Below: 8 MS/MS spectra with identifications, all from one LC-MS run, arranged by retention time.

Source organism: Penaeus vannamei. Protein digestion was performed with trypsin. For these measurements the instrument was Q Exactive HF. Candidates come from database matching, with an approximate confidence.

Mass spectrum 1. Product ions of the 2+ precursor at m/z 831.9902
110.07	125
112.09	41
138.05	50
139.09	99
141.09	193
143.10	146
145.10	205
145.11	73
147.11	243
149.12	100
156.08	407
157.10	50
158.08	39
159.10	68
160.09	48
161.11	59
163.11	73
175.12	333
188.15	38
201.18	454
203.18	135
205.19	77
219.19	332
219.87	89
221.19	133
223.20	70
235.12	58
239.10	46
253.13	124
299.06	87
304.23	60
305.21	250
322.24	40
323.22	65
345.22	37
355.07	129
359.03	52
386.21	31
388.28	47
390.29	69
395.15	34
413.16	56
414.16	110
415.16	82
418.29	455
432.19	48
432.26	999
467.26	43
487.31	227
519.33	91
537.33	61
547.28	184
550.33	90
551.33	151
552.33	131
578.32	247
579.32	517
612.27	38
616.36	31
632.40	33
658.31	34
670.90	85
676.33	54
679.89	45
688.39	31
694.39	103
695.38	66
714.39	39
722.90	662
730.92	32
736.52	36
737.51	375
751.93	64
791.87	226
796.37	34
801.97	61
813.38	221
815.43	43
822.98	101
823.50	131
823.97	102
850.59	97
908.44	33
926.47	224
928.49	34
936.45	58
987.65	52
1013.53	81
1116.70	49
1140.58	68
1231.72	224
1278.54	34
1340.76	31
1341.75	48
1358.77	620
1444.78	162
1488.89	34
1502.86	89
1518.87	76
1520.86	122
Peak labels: Imm-H at 110.07, Imm-R-17 at 112.09, y1 at 175.12, y3 at 345.22, y4 at 432.26, y5 at 547.28, b5^2+ at 616.36, y6-18 at 658.31, y6 at 676.33, b7-17^2+ at 679.89, b7^2+ at 688.39, b1 at 737.51, y7-17 at 796.37, y7 at 813.38, precursor-18^2+ at 822.98, b2 at 850.59, y8-18 at 908.44, y8 at 926.47, b3 at 987.65, b4 at 1116.70, b5 at 1231.72, b7-17 at 1358.77, b8 at 1488.89
Candidate sequences:
1. [iTRAQ8plex]-K[iTRAQ8plex]IHEDSGLR (0.99)
Mods: an iTRAQ 8-plex tag on the N-terminus and an iTRAQ 8-plex tag on K1; Measured neutral mass: 1661.966 Da

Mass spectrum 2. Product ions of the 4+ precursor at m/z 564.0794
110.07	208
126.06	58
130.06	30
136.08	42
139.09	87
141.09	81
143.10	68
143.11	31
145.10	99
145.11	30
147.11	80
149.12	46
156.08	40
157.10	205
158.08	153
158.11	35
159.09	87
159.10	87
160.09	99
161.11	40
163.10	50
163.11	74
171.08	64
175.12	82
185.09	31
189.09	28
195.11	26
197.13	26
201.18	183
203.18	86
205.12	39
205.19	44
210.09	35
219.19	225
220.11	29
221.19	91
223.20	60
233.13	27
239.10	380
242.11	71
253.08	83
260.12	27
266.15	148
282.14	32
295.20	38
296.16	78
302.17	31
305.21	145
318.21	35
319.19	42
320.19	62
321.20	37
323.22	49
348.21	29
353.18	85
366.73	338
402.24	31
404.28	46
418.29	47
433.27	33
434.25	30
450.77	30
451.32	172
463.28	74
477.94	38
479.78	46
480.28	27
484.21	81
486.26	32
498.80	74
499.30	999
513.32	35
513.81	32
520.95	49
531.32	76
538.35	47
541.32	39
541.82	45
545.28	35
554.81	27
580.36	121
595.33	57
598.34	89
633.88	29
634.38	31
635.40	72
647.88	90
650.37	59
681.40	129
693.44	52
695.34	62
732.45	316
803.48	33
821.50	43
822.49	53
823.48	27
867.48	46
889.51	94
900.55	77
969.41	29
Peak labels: Imm-H at 110.07, whole tag at 305.21, y1 at 451.32, b2 at 463.28, b8^3+ at 477.94, y5^2+ at 480.28, b9^3+ at 520.95, b5^2+ at 541.32, y2 at 580.36, b6^2+ at 598.34, b7^2+ at 647.88, y3 at 693.44, y4 at 822.49
Candidate sequences:
1. [iTRAQ8plex]-GTADK[iTRAQ8plex]NVHELEK[iTRAQ8plex] (0.90)
Mods: an iTRAQ 8-plex tag on the N-terminus, an iTRAQ 8-plex tag on K5 and an iTRAQ 8-plex tag on K12; Measured neutral mass: 2252.288 Da

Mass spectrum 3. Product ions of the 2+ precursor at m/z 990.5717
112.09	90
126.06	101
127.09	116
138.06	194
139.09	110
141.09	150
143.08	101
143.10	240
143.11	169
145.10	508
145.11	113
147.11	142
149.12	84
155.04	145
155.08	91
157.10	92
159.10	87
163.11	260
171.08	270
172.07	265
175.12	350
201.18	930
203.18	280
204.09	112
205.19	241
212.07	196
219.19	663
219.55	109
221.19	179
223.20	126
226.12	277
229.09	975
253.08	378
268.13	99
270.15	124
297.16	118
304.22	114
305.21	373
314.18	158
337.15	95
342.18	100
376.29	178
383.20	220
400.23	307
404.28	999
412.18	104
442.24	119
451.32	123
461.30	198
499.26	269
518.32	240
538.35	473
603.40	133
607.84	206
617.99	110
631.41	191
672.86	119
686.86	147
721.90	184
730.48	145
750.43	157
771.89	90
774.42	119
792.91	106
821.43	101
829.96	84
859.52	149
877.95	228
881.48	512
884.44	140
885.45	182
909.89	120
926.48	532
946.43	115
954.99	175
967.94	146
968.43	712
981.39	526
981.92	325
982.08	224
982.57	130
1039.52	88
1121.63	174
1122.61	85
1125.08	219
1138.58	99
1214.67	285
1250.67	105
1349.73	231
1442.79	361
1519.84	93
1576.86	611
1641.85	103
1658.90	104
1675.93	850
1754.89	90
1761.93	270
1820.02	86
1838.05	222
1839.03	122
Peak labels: Imm-R-17 at 112.09, a1 at 376.29, b1 at 404.28, y1 at 451.32, b2 at 461.30, b3 at 518.32, y2 at 538.35, b4 at 631.41, b11^2+ at 721.90, b5 at 730.48, y4 at 750.43, b6 at 859.52, y7 at 1121.63, y8 at 1250.67, y9 at 1349.73, b11 at 1442.79, y11 at 1519.84, y12 at 1576.86
Candidate sequences:
1. [iTRAQ8plex]-VGGIVETNRPDSK[iTRAQ8plex] (0.99)
Mods: an iTRAQ 8-plex tag on the N-terminus and an iTRAQ 8-plex tag on K13; Measured neutral mass: 1979.129 Da

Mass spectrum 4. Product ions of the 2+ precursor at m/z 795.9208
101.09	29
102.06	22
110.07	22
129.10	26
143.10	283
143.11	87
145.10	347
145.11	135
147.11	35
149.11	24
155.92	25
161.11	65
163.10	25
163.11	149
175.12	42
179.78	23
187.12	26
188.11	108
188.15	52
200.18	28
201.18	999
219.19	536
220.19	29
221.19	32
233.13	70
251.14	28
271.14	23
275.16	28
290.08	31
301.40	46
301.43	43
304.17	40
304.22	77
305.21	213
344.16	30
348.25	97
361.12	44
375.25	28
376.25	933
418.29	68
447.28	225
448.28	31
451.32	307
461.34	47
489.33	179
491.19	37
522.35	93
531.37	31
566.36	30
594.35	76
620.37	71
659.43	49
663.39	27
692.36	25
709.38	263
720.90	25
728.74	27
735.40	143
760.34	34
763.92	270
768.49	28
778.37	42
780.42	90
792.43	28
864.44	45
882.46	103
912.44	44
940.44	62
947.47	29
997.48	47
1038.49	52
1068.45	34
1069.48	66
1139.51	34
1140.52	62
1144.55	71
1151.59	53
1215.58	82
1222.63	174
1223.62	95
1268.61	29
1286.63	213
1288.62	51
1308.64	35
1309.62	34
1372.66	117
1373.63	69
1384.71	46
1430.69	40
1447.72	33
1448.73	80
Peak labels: Imm-E at 102.06, whole tag at 305.21, a1 at 348.25, int(AC[Carbamidomethyl]E) at 361.12, b1 at 376.25, b2 at 447.28, y1 at 451.32, y2 at 522.35, a3 at 566.36, b3 at 594.35, b4 at 709.38, b5 at 780.42, y5-18 at 864.44, y5 at 882.46, a6 at 912.44, b6 at 940.44, y6 at 997.48, b7 at 1069.48, b8 at 1140.52, y7 at 1144.55, y8 at 1215.58
Candidate sequences:
1. [iTRAQ8plex]-AAFDAC[Carbamidomethyl]EAK[iTRAQ8plex] (0.99)
Mods: an iTRAQ 8-plex tag on the N-terminus, carbamidomethylation on C6 and an iTRAQ 8-plex tag on K9; Measured neutral mass: 1589.827 Da

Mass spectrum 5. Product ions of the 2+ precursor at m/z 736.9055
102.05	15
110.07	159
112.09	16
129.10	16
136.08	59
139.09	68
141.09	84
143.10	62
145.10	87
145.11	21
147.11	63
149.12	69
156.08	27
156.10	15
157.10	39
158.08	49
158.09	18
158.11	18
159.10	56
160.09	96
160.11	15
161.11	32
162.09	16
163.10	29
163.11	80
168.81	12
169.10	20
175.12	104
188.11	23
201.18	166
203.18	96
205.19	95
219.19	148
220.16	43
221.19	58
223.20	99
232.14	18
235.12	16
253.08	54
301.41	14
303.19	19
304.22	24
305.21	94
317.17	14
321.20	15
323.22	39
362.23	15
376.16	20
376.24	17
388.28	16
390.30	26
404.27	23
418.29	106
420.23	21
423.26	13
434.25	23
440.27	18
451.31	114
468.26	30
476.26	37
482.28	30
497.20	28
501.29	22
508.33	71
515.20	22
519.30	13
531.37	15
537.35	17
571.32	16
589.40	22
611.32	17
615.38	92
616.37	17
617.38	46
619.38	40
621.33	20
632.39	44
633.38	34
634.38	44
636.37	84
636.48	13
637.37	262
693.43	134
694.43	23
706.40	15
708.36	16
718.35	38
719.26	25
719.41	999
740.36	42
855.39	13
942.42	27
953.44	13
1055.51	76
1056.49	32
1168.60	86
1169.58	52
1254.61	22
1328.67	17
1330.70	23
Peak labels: Imm-E at 102.05, Imm-H at 110.07, Imm-R-17 at 112.09, y1-17 at 158.09, y1 at 175.12, y2 at 232.14, a1 at 390.30, b1 at 418.29, y4 at 482.28, b2 at 531.37, y5 at 611.32, b8^2+ at 621.33, y6 at 740.36, y7 at 855.39, y8 at 942.42, y9 at 1055.51
Candidate sequences:
1. [iTRAQ8plex]-IISDEEHIGR (0.90)
Mods: an iTRAQ 8-plex tag on the N-terminus; Measured neutral mass: 1471.796 Da

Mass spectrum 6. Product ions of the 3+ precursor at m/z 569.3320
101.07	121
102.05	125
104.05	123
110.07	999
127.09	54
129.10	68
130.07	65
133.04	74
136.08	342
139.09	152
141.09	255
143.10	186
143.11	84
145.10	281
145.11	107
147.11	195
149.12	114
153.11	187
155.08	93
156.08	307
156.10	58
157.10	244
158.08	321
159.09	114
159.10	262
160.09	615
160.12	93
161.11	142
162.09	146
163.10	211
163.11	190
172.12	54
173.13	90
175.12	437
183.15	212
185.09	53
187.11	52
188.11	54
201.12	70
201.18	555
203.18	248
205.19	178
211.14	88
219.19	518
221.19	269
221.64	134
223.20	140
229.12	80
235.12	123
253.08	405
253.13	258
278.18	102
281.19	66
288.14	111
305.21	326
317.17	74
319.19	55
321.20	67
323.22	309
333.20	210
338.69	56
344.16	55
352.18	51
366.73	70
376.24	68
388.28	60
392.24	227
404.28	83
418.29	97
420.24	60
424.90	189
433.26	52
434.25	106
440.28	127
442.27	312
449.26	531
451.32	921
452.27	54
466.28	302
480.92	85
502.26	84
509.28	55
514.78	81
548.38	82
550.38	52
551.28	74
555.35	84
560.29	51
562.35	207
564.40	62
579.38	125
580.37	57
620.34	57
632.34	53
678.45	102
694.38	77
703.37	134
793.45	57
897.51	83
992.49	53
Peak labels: Imm-Q at 101.07, Imm-M at 104.05, Imm-H at 110.07, b1^2+ at 221.64, b2^2+ at 278.18, b4^2+ at 392.24, b1 at 442.27, b5^2+ at 449.26, y1 at 451.32, b6^2+ at 514.78, b2 at 555.35, y2-17 at 562.35, y2 at 579.38, y3 at 678.45, b5 at 897.51
Candidate sequences:
1. [iTRAQ8plex]-HILDNMVQK[iTRAQ8plex] (0.99)
Mods: an iTRAQ 8-plex tag on the N-terminus and an iTRAQ 8-plex tag on K9; Measured neutral mass: 1704.974 Da

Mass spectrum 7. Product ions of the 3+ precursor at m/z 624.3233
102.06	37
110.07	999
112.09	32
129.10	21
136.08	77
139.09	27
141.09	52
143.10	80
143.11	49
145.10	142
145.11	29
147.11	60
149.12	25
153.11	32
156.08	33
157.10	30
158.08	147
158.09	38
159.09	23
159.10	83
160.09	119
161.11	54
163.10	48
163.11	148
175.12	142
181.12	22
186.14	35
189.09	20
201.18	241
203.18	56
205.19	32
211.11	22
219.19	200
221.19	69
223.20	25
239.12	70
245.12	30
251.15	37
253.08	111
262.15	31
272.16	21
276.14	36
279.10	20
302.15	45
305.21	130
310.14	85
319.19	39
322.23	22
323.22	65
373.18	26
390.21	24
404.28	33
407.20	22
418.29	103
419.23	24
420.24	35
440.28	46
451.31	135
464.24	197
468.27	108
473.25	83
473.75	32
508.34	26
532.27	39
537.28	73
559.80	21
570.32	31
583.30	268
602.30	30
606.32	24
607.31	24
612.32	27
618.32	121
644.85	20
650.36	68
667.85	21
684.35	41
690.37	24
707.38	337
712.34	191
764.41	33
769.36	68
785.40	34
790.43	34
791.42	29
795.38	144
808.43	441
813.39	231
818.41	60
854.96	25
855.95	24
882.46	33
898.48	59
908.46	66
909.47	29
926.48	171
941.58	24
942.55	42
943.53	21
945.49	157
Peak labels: Imm-E at 102.06, Imm-H at 110.07, Imm-R-17 at 112.09, Imm-Y at 136.08, y1-17 at 158.09, y1 at 175.12, int(HT) at 239.12, y2-17 at 245.12, int(LH) at 251.15, y2 at 262.15, int(TGL) at 272.16, int(FQ) at 276.14, y3-17 at 373.18, y3 at 390.21, int(TGLF) at 419.23, a1 at 440.28, y8-18^2+ at 464.24, b1 at 468.27, y8^2+ at 473.25, b6^2+ at 532.27, y4 at 537.28, b2 at 583.30, b8-18^2+ at 602.30, precursor-18^3+ at 618.32, y11^2+ at 644.85, y5 at 650.36, b9^2+ at 667.85, a3 at 684.35, y6-17 at 690.37, y6 at 707.38, b3 at 712.34, a4 at 785.40, y7-18 at 790.43, y7-17 at 791.42, b4-18 at 795.38, y7 at 808.43, b4 at 813.39, a5 at 898.48, b5-18 at 908.46, b5 at 926.48, y8 at 945.49
Candidate sequences:
1. [iTRAQ8plex]-YDETLHTGLFQSR (0.99)
Mods: an iTRAQ 8-plex tag on the N-terminus; Measured neutral mass: 1869.948 Da

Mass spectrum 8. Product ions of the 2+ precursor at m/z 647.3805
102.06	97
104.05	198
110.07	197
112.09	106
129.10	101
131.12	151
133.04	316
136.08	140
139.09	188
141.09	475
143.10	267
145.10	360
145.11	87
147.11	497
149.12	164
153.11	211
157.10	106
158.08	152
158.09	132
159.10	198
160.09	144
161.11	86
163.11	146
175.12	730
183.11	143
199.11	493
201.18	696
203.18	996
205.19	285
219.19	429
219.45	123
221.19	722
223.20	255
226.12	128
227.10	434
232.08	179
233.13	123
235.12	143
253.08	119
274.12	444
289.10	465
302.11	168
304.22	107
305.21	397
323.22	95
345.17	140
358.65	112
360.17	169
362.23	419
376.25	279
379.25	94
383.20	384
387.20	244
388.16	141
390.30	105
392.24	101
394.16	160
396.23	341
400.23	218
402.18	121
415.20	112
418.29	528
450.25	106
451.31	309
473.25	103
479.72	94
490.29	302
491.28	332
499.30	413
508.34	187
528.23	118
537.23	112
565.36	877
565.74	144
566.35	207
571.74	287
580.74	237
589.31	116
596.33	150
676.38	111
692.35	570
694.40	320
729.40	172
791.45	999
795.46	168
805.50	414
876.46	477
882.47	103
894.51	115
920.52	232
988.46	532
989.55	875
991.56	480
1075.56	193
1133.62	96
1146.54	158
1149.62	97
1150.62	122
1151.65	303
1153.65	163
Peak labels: Imm-E at 102.06, Imm-R-17 at 112.09, y1-17 at 158.09, y1 at 175.12, y3-17 at 383.20, a1 at 390.30, y3 at 400.23, b1 at 418.29, y4 at 499.30, b2 at 565.36, y6 at 729.40, b4 at 795.46, y7 at 876.46, b5 at 894.51, b6 at 991.56
Candidate sequences:
1. [iTRAQ8plex]-LFTEVPQR (0.98)
Mods: an iTRAQ 8-plex tag on the N-terminus; Measured neutral mass: 1292.746 Da